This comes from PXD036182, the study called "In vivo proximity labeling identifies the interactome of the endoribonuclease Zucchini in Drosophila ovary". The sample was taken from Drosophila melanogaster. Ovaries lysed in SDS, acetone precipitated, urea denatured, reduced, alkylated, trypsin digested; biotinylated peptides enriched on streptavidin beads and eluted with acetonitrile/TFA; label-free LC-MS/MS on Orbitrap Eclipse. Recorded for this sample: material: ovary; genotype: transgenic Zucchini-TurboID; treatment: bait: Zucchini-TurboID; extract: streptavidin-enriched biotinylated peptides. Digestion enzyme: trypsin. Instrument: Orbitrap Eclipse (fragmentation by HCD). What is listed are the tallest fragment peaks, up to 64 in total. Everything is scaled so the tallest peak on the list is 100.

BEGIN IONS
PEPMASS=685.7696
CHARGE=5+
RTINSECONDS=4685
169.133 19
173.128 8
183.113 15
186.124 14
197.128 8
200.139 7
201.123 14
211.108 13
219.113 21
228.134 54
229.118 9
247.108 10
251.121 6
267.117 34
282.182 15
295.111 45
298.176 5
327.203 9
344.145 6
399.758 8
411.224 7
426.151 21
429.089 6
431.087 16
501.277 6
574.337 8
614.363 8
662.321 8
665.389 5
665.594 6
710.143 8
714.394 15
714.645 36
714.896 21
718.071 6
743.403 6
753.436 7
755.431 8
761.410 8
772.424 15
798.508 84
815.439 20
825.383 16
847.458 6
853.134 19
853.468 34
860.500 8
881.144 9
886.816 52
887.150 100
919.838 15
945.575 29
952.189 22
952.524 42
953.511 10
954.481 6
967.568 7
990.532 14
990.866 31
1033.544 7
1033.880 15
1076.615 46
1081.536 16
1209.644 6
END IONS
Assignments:
200.139 → a2
211.108 → b2-NH3
228.134 → b2
298.176 → internal PVT
327.203 → b3
344.145 → internal VED
662.321 → y6
718.071 → y18^3
761.410 → y13^2
772.424 → y19^3
815.439 → y20^3
825.383 → y7
853.134 → y21^3
853.468 → y21^3+i
886.816 → y22^3
887.150 → y22^3+i
919.838 → y23^3
952.189 → y24^3
952.524 → y24^3+i
990.532 → y25^3
990.866 → y25^3+i
1033.544 → y26^3
1033.880 → y26^3+i
1081.536 → y9
1209.644 → y10
Putative peptide: LNVEDPVTLEYITRFIAQLKQKYTQSNGR
Probability correct: 0.99
Other contenders: none
Formula: C153H246N42O47 | Monoisotopic mass: 3423.8151 Da | Matched intensity: 47% | Bonds covered: 15 of 28 | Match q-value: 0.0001 | Protein match: Proteasome subunit alpha type-7-1 (Prosalpha4, P22769) | Residues: 98-126 | Protein's organism: Drosophila melanogaster | Neutral mass: 3423.812 Da | Stretches of unproven order: L1-N2, I12-I16, A17-L19, Q21-K22, T24-R29